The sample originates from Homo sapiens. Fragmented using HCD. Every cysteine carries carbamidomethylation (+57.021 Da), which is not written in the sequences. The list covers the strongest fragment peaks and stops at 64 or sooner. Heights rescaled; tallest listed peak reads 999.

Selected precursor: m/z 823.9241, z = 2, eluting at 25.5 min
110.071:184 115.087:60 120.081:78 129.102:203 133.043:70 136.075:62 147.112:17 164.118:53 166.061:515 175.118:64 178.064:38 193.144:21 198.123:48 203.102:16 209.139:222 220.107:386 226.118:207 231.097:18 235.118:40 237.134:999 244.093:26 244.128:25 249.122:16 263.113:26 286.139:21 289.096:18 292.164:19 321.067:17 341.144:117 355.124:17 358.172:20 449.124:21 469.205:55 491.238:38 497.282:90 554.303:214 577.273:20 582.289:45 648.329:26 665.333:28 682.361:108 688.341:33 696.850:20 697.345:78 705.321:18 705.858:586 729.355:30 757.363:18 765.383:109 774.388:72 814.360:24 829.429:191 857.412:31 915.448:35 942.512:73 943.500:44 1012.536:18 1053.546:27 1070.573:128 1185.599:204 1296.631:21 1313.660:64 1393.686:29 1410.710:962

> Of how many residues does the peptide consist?
It contains 15 residues.

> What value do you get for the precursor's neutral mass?
Computed: 1645.834 Da. Method: (m/z − 1.00728) × 2.

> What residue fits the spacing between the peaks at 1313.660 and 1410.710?
The gap amounts to 97.050; the matching residue is proline (P) at residue mass 97.053.

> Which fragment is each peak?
{"175.118": "y1 +R", "497.282": "y5", "554.303": "y6 +G", "682.361": "y7 +Q", "829.429": "y8 +F", "942.512": "y9 +L", "1070.573": "y10 +Q", "1185.599": "y11 +D", "1313.660": "y12 +Q", "1410.710": "y13 +P", "705.858": "y13^2+", "774.388": "y14^2+ +H", "237.134": "b2 +VH", "577.273": "b5 +PQD", "665.333": "y7-NH3", "1053.546": "y10-NH3", "1296.631": "y12-NH3", "648.329": "y12-H2O^2+", "1393.686": "y13-NH3", "696.850": "y13-H2O^2+", "697.345": "y13-NH3^2+", "765.383": "y14-H2O^2+", "209.139": "a2", "198.123": "int PQ-CO", "226.118": "int PQ", "235.118": "int HP", "244.093": "int QD", "341.144": "int PQD", "469.205": "int PQDQ", "582.289": "int PQDQL", "729.355": "int PQDQLF", "110.071": "imm(H)", "120.081": "imm(F)"}

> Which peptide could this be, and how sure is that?
1) VHPQDQLFQGPGPAR: high